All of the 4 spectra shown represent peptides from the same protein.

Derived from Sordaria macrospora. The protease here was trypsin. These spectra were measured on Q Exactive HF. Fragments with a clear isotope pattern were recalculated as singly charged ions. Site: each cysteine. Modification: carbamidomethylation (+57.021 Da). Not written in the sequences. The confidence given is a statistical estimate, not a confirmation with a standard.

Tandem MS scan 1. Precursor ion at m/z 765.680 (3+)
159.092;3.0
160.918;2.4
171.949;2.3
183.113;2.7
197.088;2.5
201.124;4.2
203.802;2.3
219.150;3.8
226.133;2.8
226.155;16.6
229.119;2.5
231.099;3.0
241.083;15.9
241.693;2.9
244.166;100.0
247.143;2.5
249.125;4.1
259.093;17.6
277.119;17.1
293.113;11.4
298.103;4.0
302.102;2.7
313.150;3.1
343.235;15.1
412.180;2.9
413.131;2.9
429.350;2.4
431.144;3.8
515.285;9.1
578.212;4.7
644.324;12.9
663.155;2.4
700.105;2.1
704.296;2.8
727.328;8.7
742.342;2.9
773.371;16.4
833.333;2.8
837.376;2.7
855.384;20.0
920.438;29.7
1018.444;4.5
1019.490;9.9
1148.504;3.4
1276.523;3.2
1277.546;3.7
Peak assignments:
244.166	y2 +PK
343.235	y3 +V
515.285	y5 +GD
644.324	y6 +E
773.371	y7 +E
920.438	y8 +F
1019.490	y9 +V
727.328	b7
855.384	b8 +Q
1018.444	b9 +Y
1276.523	b11 +EE
226.155	y2-H2O
298.103	b3-H2O
837.376	b8-H2O
201.124	int(EV-CO)
219.150	int(VF-CO)
229.119	int(EV)
231.099	int(EE-CO)
241.083	int(EE-H2O)
247.143	int(VF)
249.125	int(FE-CO)
259.093	int(EE)
277.119	int(FE)
293.113	int(YE)
412.180	int(PADQ)
431.144	int(EEGD)
Interpretation: (+42.01)-ASDKPADQYEEVFEEGDVPK
Chance of being right: 99%

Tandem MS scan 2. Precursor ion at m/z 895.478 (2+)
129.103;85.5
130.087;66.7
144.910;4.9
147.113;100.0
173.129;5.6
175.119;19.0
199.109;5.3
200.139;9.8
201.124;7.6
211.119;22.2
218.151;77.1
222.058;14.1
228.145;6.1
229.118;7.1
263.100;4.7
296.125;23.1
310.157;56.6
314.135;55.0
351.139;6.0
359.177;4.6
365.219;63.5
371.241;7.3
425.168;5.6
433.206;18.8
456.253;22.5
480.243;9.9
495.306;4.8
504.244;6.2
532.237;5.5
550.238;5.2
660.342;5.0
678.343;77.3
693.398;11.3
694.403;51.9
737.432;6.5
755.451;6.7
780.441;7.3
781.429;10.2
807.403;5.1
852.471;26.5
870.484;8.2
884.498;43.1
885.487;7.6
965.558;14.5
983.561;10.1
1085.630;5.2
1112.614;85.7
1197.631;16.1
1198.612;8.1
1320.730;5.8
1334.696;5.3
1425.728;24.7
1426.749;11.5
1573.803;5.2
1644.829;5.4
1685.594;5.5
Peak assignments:
147.113	y1 +K
218.151	y2 +A
365.219	y3 +F
480.243	y4 +D
678.343	y6 +PT
807.403	y7 +E
1334.696	y12
781.429	y14++ +AR
229.118	b2 +LD
456.253	b4 +AR
870.484	b8
983.561	b9 +L
1112.614	b10 +E
1425.728	b13 +PTD
129.103	y1-H2O
130.087	y1-NH3
200.139	y2-H2O
660.342	y6-H2O
852.471	b8-H2O
965.558	b9-H2O
201.124	a2
199.109	int(PT)
228.145	int(AR)
296.125	int(PTD-H2O)
314.135	int(PTD)
532.237	int(PTDFA)
Interpretation: LDARPGLFLEPTDFAK
Chance of being right: 99%

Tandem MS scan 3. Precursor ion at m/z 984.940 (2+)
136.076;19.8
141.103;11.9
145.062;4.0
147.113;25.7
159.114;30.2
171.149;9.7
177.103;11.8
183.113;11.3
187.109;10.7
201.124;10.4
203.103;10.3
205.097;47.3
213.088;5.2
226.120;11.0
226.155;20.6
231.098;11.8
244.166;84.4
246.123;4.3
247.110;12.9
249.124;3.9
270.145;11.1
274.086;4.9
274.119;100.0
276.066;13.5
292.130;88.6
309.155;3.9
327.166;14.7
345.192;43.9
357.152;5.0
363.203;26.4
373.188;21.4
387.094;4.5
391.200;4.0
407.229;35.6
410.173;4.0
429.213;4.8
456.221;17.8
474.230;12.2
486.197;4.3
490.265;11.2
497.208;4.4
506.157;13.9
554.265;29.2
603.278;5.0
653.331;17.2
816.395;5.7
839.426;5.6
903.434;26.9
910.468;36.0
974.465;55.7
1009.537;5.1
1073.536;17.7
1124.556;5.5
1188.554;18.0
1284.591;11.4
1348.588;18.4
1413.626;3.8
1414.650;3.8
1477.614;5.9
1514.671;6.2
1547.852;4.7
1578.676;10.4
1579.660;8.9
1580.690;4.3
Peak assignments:
147.113	y1 +K
244.166	y2 +P
407.229	y3 +Y
554.265	y4 +M(+15.99)
653.331	y5 +V
816.395	y6 +Y
903.434	y7 +S
974.465	y8 +A
1073.536	y9 +V
1188.554	y10 +D
1348.588	y11 +C
1578.676	y13 +TE
205.097	b2 +FG
292.130	b3 +S
391.200	b4 +V
226.155	y2-H2O
490.265	y4-CH4SO
839.426	y7-CH4SO
910.468	y8-CH4SO
1009.537	y9-CH4SO
1124.556	y10-CH4SO
1284.591	y11-CH4SO
274.119	b3-H2O
373.188	b4-H2O
474.230	b5-H2O
603.278	b6-H2O
177.103	a2
363.203	a4
145.062	int(GS)
159.114	int(SV-CO)
183.113	int(VT-H2O)
187.109	int(SV)
201.124	int(VT)
203.103	int(TE-CO)
213.088	int(TE-H2O)
231.098	int(TE)
247.110	int(VM(+15.99))
276.066	int(CD)
410.173	int(YVM(+15.99))
497.208	int(SYVM(+15.99))
506.157	int(TECD)
136.076	Y immonium
Interpretation: FGSVTECDVASYVM(+15.99)YPK
Chance of being right: 99%

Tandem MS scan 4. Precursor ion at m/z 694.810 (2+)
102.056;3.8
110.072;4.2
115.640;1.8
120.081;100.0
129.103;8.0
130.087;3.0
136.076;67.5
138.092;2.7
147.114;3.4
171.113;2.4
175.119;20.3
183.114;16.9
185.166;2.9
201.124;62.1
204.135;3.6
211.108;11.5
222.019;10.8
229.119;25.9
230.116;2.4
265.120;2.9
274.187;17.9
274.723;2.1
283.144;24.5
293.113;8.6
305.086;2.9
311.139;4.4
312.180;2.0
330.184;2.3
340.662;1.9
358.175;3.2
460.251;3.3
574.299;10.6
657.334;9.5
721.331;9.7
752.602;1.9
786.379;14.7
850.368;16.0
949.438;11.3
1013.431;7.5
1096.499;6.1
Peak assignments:
175.119	y1 +R
274.187	y2 +V
460.251	y4 +GE
574.299	y5 +N
721.331	y6 +M(+15.99)
850.368	y7 +E
1013.431	y8 +Y
229.119	b2 +EV
657.334	y6-CH4SO
786.379	y7-CH4SO
949.438	y8-CH4SO
1096.499	y9-CH4SO
211.108	b2-H2O
358.175	b3-H2O
102.056	a1
201.124	a2
265.120	int(YE-CO)
283.144	int(FY-CO)
293.113	int(YE)
311.139	int(FY)
120.081	F immonium
136.076	Y immonium
Interpretation: EVFYEM(+15.99)NGEVR
Chance of being right: 99%

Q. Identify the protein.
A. Pyruvate carboxylase (SMACR_05967, A0A8S8ZUM7).

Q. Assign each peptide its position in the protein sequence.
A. ASDKPADQYEEVFEEGDVPK (2-21), LDARPGLFLEPTDFAK (944-959), FGSVTECDVASYVMYPK (968-984), EVFYEMNGEVR (1045-1055).

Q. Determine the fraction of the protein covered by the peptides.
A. Coverage: 64 of 1153 residues, 6%.